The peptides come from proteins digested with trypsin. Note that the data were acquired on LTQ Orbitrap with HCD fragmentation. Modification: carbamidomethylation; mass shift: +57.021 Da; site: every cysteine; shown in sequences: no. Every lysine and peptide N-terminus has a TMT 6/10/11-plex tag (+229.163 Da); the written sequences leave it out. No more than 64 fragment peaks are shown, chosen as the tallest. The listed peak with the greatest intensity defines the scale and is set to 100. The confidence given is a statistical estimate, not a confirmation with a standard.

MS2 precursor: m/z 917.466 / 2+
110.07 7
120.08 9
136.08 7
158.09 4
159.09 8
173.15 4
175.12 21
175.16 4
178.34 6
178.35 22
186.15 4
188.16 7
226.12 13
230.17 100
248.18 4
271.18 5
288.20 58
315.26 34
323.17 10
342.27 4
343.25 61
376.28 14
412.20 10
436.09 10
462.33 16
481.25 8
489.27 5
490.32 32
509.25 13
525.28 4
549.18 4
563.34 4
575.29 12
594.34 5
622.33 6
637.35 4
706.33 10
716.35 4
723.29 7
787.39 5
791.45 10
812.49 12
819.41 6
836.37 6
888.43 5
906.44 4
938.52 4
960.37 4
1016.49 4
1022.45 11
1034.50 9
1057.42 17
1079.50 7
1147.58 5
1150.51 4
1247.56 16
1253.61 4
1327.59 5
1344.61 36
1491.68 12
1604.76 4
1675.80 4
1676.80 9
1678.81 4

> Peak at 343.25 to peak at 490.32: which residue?
The gap is 147.07, which matches phenylalanine (F), residue mass 147.07.

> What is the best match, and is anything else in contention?
LFPPQWICCDIR
Estimated probability: 0.99
Alternatives: none in contention

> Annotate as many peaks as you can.
175.12 -> y1+; 288.20 -> y2+; 723.29 -> y5+; 836.37 -> y6+; 1022.45 -> y7+; 1150.51 -> y8+; 1247.56 -> y9+; 1344.61 -> y10+; 1491.68 -> y11+; 343.25 -> b1+; 490.32 -> b2+; 812.49 -> b5+; 158.09 -> y1-NH3+; 271.18 -> y2-NH3+; 1327.59 -> y10-NH3+; 315.26 -> a1+; 462.33 -> a2+; 226.12 -> int(PQ); 323.17 -> int(PPQ); 412.20 -> int(PQW); 436.09 -> int(CCD); 509.25 -> int(PPQW); 525.28 -> int(PQWI); 549.18 -> int(ICCD); 622.33 -> int(PPQWI); 120.08 -> immonium F; 159.09 -> immonium W; 230.17 -> tag ion

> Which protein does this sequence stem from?
N(6)-adenosine-methyltransferase catalytic subunit METTL3 (METTL3, Q86U44, Homo sapiens), residues 368 to 379; the same sequence is also encoded elsewhere (other genes: 1).